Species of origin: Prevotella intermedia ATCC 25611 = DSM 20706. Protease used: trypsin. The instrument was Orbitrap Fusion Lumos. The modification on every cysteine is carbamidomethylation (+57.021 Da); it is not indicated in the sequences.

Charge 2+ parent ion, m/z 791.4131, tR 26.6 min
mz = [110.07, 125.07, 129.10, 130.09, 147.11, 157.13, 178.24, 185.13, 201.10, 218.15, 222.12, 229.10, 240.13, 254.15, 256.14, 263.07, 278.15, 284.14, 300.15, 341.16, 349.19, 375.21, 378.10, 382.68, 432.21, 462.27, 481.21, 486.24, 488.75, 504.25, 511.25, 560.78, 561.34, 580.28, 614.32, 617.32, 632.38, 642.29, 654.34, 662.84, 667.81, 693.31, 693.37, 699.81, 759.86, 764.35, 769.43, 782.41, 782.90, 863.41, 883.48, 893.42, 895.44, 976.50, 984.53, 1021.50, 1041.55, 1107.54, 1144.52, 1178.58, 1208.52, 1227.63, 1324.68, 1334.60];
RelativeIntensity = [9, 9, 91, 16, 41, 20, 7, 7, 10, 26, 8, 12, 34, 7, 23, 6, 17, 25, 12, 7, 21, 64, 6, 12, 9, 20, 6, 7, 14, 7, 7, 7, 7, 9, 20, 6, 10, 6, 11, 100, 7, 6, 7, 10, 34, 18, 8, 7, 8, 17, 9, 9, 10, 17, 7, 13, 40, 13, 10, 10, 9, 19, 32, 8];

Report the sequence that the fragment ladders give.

Since the precursor at m/z 791.4131 has charge 2+, its neutral mass is 1580.812 Da.

y ions in order from the C-terminus, measured from water plus a proton (19.018):
y1 147.11: +128.09 = K
y2 218.15: +71.04 = A
y3 349.19: +131.04 = M
y4 462.27: +113.08 = L/I
y5 561.34: +99.07 = V
y6 632.38: +71.04 = A
y7 769.43: +137.05 = H
y8 883.48: +114.05 = N
y9 984.53: +101.05 = T
y10 1041.55: +57.02 = G
y11 1227.63: +186.08 = W
y12 1324.68: +97.05 = P
MH+ - last y ion: 257.14 = a gap, perhaps E + K, or R + T

These singly charged ions give only part of the sequence: (257.14 Da)PWGTNHAVLMAK. Leu and Ile weigh the same, so both are written L.

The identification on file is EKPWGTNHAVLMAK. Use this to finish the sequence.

257.14 = EK (calculated 257.138)
The whole peptide comes to 1580.813 Da, against 1580.812 measured.

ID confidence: 99%
Annotation: 662.84 = y12++ | 129.10 = y1-H2O | 147.11 = y1 | 1041.55 = y10 | 240.13 = b2-H2O | 1324.68 = y12 | 218.15 = y2 | 284.14 = int. PW | 256.14 = int. PW-CO | 349.19 = y3 | 614.32 = y11++ | 462.27 = y4 | 1227.63 = y11 | 130.09 = y1-NH3 | 654.34 = y12-NH3++ | 632.38 = y6 | 110.07 = imm H | 883.48 = y8 | 580.28 = b5-H2O | 769.43 = y7 | 782.90 = p-NH3++ | 560.78 = b10++ | 511.25 = b9++ | 782.41 = p-H2O++ | 561.34 = y5 | 341.16 = int. PWG | 984.53 = y9 | 693.31 = int. PWGTNH | 617.32 = b11++
Likely interfering peptide: ALDM(+15.99)DKQNFEPMK [z=2] - 185.13 = b2 | 278.15 = y2 | 300.15 = b3 | 375.21 = y3 | 504.25 = y4 | 893.42 = y7 | 1208.52 = b10